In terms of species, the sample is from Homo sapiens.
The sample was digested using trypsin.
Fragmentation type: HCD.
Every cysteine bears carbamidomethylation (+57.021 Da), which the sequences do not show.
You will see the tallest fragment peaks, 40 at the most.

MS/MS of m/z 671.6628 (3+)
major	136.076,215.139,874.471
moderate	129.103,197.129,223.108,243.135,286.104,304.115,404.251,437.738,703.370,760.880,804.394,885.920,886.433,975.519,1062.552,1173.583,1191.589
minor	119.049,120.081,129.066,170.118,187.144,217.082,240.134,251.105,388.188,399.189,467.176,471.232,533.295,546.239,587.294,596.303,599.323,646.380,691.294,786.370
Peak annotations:
- y3, 404.251
- y4, 533.295
- y5, 646.380
- y7, 874.471
- y7++, 437.738
- y8, 975.519
- y9, 1062.552
- y10, 1191.589
- y10++, 596.303
- y12++, 703.370
- y13++, 760.880
- y14++, 804.394
- y15++, 885.920
- b2, 243.135
- y1-H2O, 129.103
- y10-H2O, 1173.583
- y10-H2O++, 587.294
- b3-H2O, 388.188
- b6-H2O, 691.294
- a2, 215.139
- int(DT), 217.082
- int(YS-CO), 223.108
- int(YS), 251.105
- int(SDT-H2O), 286.104
- int(SDT), 304.115
- int(YSDT), 467.176
- int(PMLEK), 599.323
- immonium Y, 136.076
Suggested sequence: EIYSDTLESTPMLEKEK
Est. probability: 99%
Not ruled out: -
PTMs: none
Monoisotopic mass: 2011.9660 Da
Error: +0.3 ppm
Intensity explained: 85%
Observed mass: 2011.967 Da